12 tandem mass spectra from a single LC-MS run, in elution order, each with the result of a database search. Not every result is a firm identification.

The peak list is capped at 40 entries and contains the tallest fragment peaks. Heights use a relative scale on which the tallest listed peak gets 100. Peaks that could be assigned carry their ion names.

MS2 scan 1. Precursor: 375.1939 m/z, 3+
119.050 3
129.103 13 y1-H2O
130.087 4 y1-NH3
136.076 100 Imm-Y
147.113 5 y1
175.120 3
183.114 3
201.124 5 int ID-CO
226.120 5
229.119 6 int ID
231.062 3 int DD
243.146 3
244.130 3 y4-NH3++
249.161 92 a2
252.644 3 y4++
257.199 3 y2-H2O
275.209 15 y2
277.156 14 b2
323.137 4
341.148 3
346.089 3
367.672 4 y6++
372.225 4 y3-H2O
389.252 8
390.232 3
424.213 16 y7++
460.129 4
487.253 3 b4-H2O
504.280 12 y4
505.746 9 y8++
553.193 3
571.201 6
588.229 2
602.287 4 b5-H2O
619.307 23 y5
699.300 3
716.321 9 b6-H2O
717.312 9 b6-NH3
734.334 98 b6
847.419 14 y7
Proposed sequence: IYIDDNN[Deamidated]KK
Assignment confidence: 70%
Alternative assignments: IYIDDN[Deamidated]NKK - 30%
Same sequence; the site is what is uncertain.
Measured neutral mass: 1122.560 Da

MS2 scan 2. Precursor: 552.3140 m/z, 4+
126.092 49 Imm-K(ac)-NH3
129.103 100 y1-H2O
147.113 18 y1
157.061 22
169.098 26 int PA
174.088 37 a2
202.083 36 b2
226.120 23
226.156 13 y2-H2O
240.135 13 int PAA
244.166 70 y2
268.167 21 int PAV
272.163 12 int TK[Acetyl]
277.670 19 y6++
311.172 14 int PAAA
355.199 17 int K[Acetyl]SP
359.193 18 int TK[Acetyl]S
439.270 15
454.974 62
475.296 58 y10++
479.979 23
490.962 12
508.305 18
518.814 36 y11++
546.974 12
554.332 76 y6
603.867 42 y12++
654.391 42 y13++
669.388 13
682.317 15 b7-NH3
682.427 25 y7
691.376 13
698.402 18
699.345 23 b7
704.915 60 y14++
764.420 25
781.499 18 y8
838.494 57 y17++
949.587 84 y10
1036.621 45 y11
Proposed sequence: NSSNKPAVTTK[Acetyl]SPAVKPAAAPK
Assignment confidence: 99%
Alternative assignments: none in contention
Precursor mass error: +6.9 ppm
Matched intensity: 80%
Measured neutral mass: 2205.227 Da

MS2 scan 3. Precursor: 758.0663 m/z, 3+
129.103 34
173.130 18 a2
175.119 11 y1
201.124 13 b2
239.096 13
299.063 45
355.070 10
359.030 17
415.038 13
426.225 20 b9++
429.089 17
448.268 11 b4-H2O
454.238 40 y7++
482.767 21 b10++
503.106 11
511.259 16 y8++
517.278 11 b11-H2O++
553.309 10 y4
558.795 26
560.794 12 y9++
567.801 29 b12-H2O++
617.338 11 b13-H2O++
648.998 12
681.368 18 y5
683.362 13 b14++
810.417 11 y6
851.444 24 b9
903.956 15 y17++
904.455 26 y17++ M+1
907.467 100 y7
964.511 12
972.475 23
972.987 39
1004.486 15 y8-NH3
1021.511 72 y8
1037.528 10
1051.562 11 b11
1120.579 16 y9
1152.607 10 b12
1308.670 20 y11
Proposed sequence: TVKHGAGAEISTVNPEQYSKR
Assignment confidence: 99%
Alternative assignments: none in contention
Precursor mass error: +7.2 ppm
Matched intensity: 67%
Measured neutral mass: 2271.177 Da

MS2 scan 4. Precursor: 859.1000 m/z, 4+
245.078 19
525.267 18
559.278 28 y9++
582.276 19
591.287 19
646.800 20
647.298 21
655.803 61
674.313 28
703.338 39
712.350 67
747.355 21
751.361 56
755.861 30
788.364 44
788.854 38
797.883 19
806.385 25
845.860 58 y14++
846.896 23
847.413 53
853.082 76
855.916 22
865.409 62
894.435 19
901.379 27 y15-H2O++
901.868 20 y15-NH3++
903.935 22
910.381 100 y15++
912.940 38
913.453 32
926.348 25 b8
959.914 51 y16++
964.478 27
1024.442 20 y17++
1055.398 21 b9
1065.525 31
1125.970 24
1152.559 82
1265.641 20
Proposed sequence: DLHSDDNEEESDEVEDNDNDSEMERPVNR
Assignment confidence: 90%
Alternative assignments: none in contention
Precursor mass error: +8.9 ppm
Matched intensity: 25%
Measured neutral mass: 3432.371 Da

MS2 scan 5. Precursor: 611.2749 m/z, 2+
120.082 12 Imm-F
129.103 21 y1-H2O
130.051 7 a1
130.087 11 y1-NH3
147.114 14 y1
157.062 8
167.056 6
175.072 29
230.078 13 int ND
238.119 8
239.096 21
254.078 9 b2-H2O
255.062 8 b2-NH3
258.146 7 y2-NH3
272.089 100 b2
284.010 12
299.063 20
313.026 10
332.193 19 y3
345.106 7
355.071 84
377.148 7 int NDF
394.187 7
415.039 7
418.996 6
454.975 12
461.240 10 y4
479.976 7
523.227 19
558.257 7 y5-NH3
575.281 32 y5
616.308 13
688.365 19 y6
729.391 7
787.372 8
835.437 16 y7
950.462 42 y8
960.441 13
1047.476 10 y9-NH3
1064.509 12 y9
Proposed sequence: [Acetyl]-DNDFLNEGQK
Assignment confidence: 50%
Alternative assignments: [Acetyl]-DNDFINEGQK - 50%
Mass alone cannot separate the I and L versions.
Measured neutral mass: 1220.535 Da

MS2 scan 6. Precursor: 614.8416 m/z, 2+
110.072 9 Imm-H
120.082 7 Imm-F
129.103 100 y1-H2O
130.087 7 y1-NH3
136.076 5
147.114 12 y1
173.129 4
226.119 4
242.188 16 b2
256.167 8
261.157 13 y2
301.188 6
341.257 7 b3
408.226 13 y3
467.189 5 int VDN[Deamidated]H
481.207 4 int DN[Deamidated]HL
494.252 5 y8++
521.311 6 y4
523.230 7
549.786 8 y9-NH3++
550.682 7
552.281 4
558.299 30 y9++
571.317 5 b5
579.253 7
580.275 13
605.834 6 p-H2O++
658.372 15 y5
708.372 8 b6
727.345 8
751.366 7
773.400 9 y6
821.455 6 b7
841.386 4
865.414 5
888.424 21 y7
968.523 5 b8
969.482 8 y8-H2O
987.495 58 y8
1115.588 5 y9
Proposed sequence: IKVDN[Deamidated]HLFNK
Assignment confidence: 99%
Alternative assignments: none in contention
Precursor mass error: +6.1 ppm
Matched intensity: 82%
Measured neutral mass: 1227.669 Da

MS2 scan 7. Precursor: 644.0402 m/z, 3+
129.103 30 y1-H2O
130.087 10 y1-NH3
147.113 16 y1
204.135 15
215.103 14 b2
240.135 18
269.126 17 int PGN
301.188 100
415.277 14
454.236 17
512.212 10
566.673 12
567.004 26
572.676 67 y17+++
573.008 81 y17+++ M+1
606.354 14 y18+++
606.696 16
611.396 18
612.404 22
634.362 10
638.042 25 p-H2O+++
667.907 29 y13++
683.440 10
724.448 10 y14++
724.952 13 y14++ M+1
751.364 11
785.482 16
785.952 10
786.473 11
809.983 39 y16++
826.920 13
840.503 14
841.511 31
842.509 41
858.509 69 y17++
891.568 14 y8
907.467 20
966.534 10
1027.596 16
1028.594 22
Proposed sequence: [Acetyl]-ATPGNLGSSVLASKTKTKK
Assignment confidence: 90%
Alternative assignments: none in contention
Precursor mass error: +4.8 ppm
Matched intensity: 47%
Measured neutral mass: 1929.099 Da

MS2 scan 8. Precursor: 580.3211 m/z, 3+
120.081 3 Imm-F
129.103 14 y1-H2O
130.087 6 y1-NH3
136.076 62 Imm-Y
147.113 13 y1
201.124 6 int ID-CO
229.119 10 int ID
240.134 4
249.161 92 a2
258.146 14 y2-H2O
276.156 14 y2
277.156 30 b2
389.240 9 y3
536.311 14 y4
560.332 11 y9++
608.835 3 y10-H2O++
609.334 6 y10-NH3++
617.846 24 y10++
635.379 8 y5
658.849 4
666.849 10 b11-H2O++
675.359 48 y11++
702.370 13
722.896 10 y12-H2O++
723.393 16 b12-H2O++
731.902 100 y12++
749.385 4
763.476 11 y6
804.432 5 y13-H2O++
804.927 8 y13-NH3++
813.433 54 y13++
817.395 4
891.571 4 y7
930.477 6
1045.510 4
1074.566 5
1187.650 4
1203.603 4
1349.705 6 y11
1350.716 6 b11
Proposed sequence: IYIDDNNKKVFLEK
Assignment confidence: 99%
Alternative assignments: none in contention
Precursor mass error: +6.5 ppm
Matched intensity: 92%
Measured neutral mass: 1737.941 Da

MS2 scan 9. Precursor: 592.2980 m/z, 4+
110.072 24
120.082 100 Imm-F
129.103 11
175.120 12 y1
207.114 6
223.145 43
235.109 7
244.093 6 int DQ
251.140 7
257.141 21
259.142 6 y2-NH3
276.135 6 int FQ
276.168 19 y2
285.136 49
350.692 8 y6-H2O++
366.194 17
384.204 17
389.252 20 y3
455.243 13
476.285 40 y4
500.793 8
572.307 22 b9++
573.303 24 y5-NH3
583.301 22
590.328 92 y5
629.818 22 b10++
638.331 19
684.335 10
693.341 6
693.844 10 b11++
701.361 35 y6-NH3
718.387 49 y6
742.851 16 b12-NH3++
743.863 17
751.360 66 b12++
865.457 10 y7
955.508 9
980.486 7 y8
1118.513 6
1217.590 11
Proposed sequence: [Acetyl]-NLRERFGIDDQDFQNSLTR
Assignment confidence: 99%
Alternative assignments: none in contention
Precursor mass error: +9.2 ppm
Matched intensity: 64%
Measured neutral mass: 2365.163 Da

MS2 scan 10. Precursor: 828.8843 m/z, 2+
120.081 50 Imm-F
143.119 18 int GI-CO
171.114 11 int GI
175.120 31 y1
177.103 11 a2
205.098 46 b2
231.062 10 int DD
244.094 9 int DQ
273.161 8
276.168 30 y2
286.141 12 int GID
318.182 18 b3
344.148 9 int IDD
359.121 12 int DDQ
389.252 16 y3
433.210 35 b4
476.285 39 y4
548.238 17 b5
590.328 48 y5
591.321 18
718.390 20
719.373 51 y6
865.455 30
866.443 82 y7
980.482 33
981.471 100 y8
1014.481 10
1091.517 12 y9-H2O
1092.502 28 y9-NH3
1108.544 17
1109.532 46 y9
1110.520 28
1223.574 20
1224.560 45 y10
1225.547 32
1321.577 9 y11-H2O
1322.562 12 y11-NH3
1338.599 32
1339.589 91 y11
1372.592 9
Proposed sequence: FGIDDQDFQ[Deamidated]NSLTR
Assignment confidence: 60%
Alternative assignments: FGIDDQDFQN[Deamidated]SLTR - 35%
Same sequence; the site is what is uncertain.
Measured neutral mass: 1655.754 Da

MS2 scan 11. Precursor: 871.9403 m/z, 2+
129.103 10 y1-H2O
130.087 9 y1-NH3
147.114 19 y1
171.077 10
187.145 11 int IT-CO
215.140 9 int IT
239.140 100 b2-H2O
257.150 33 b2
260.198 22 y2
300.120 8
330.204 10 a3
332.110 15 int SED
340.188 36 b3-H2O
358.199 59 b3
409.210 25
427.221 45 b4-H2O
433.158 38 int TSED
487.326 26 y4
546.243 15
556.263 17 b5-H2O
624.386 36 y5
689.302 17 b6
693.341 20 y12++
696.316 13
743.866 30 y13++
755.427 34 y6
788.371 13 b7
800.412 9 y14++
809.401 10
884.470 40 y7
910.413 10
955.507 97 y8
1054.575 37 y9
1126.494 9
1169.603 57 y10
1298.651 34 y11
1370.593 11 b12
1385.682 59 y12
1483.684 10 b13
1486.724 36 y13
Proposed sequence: [Acetyl]-TITSEDVAEMHNILK
Assignment confidence: 99%
Alternative assignments: none in contention
Precursor mass error: +6.0 ppm
Matched intensity: 91%
Measured neutral mass: 1741.866 Da

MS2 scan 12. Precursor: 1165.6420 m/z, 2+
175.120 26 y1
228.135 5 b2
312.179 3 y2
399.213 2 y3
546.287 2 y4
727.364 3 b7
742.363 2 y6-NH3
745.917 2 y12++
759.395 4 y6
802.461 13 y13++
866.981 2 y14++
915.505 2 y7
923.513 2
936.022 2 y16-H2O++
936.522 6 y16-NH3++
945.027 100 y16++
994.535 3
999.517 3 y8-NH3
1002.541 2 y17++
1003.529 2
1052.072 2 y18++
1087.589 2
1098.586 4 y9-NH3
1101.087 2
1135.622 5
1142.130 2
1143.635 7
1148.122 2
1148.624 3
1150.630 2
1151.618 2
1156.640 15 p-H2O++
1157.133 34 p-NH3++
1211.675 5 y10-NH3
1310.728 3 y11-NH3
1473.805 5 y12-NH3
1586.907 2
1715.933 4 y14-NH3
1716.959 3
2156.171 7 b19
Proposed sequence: LNVDGVEIYVIVTRNVFSHR
Assignment confidence: 99%
Alternative assignments: none in contention
Precursor mass error: +6.5 ppm
Matched intensity: 87%
Measured neutral mass: 2329.269 Da

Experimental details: The analysed material came from Homo sapiens. Proteins were digested with trypsin. MS2 fragmentation method: HCD.